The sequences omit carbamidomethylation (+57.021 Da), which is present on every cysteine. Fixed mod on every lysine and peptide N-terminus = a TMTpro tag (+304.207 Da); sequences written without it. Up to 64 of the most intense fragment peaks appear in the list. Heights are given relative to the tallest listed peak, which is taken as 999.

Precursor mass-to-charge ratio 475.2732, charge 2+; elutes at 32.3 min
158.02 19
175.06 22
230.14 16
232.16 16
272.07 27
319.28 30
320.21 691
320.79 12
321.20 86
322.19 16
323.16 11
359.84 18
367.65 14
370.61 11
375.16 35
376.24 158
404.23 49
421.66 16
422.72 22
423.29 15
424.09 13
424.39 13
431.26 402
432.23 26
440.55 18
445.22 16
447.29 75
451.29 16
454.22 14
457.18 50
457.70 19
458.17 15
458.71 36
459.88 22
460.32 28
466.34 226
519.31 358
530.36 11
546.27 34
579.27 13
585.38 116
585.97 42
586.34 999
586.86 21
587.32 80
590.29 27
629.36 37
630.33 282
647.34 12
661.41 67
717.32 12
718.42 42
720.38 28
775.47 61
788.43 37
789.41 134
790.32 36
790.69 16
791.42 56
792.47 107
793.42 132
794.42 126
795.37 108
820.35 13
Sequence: VDAAGGR (very strong)
PTMs: only the fixed ones
Chemical formula: C33[13C]7H69N11[15N]2O13
Theoretical neutral mass: 948.5313 Da
Bond coverage: 6 of 6
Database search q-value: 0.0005
Source protein: Activity regulator of membrane protease YbbK (KY5_1700c, A0A291Q5A7)
Precursor neutral mass: 948.532 Da
Order not shown by the fragments: none
Matched peaks:
y1 175.06
y5 431.26
y6 546.27
b1 404.23
b2 519.31
b3 590.29
b4 661.41
b5 718.42
b6 775.47
y3-NH3 272.07
a1 376.24
precursor-H2O++ 466.34
y5 iso1 432.23

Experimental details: The material is from Streptomyces formicae. Digested with trypsin. The spectra come from Orbitrap Eclipse, and fragmentation was by CID. Fragment m/z values are accurate only to about 0.5.